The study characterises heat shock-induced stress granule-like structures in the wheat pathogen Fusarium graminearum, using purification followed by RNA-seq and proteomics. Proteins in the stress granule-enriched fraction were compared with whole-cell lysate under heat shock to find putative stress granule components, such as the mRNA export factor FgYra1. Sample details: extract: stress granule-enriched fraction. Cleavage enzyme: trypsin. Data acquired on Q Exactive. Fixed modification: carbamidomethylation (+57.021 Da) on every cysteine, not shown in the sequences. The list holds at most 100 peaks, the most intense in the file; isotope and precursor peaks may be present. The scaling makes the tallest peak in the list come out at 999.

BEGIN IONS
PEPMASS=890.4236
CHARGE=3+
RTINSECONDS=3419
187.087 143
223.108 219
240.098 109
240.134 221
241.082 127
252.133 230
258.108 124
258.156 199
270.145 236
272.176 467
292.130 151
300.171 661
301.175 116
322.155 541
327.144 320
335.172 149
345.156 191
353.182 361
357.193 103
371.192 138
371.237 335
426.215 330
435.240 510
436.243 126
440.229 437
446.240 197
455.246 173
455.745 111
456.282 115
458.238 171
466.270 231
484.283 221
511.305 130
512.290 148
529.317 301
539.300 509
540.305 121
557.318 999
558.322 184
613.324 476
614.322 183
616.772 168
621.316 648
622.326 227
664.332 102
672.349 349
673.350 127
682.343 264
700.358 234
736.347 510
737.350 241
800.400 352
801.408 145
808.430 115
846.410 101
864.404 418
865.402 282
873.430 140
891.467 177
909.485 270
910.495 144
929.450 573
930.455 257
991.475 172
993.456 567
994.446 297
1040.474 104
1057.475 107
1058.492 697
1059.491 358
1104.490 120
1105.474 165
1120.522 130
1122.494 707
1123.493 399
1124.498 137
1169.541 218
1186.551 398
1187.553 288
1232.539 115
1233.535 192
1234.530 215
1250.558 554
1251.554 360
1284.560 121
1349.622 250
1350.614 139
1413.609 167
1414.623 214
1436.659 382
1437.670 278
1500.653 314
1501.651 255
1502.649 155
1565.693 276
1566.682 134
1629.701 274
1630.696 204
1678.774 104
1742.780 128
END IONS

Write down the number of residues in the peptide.
Peptide length = 22 residues.

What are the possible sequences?
IWGTVPATTLESYQEEQDWIM[Oxidation]R
Confidence: 0.99

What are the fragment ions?
y2 322.155; y3 435.240; y4 621.316; y5 736.347; y6 864.404; y7 993.456; y8 1122.494; y9 1250.558; y10 1413.609; y11 1500.653; y12 1629.701; y13 1742.780; b2 300.171; b3 357.193; b4 458.238; b5 557.318; y2-CH4SO 258.156; y5-CH4SO 672.349; y6-H2O 846.410; y7-CH4SO 929.450; y8-CH4SO 1058.492; y8-H2O 1104.490; y8-NH3 1105.474; y9-CH4SO 1186.551; y9-H2O 1232.539; y9-NH3 1233.535; y9-H2O 2+ 616.772; y10-CH4SO 1349.622; y12-CH4SO 1565.693; y13-CH4SO 1678.774; b4-H2O 440.229; b5-H2O 539.300; b8-H2O 808.430; b9-H2O 909.485; a2 272.176; a5 529.317; int(QE-H2O) 240.098; int(PAT-H2O) 252.133; int(QE) 258.108; int(PAT) 270.145; int(YQ) 292.130; int(WGT-H2O) 327.144; int(WGT) 345.156; int(PATT) 371.192; int(PATTLE) 613.324; b2 iso1 301.175; y3 iso1 436.243; b5-H2O iso1 540.305; b5 iso1 558.322; int(PATTLE) iso1 614.322; y5-CH4SO iso1 673.350; y5 iso1 737.350; y6 iso1 865.402; b9-H2O iso1 910.495; y7-CH4SO iso1 930.455; y8-CH4SO iso1 1059.491; y8 iso1 1123.493; y8 iso2 1124.498; y9-CH4SO iso1 1187.553; y9-NH3 iso1 1234.530; y9 iso1 1251.554; y10 iso1 1414.623; y11 iso1 1501.651; y11 iso2 1502.649; y12 iso1 1630.696